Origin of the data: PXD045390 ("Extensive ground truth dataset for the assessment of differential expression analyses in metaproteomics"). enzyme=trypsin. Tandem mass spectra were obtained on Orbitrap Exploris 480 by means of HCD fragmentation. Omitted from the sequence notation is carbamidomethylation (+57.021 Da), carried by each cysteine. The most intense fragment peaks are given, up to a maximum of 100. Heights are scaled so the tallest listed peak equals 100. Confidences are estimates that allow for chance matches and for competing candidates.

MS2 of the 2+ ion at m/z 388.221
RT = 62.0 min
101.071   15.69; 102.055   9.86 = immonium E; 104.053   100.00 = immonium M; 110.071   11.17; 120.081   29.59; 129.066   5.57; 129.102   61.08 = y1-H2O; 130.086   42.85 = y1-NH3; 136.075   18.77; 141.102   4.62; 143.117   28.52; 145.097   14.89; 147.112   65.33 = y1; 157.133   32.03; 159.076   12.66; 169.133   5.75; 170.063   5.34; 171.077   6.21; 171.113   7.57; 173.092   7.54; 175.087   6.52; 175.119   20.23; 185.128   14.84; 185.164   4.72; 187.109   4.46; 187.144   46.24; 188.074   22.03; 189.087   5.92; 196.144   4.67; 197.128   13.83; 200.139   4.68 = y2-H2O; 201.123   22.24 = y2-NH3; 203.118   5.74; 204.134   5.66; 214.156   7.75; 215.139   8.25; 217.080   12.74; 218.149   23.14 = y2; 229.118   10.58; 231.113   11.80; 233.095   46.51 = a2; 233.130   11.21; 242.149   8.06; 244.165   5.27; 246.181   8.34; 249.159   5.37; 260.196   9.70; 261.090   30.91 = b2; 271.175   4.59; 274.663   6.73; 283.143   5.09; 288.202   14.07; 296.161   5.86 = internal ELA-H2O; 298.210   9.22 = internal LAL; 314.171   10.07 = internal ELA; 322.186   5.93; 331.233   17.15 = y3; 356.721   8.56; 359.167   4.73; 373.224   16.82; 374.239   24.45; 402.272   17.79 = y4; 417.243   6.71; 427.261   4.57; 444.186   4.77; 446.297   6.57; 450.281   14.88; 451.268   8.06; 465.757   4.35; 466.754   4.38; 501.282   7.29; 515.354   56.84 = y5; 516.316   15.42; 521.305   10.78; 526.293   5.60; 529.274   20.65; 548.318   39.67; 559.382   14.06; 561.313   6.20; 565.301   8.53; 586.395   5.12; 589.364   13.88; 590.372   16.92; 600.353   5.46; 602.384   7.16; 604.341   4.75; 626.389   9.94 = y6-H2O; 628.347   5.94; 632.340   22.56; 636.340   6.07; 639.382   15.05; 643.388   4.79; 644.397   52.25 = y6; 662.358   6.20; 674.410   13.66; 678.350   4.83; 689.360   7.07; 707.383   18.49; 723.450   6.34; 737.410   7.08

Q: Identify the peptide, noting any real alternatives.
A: MELALAK [98%]

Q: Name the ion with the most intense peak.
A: That's immonium M at m/z 104.053, in other words the immonium ion of methionine.

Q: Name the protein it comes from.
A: SsrA-binding protein (smpB, Q1MJ62, Rhizobium johnstonii), residues 117 to 123; number of other genes with the same peptide: 1.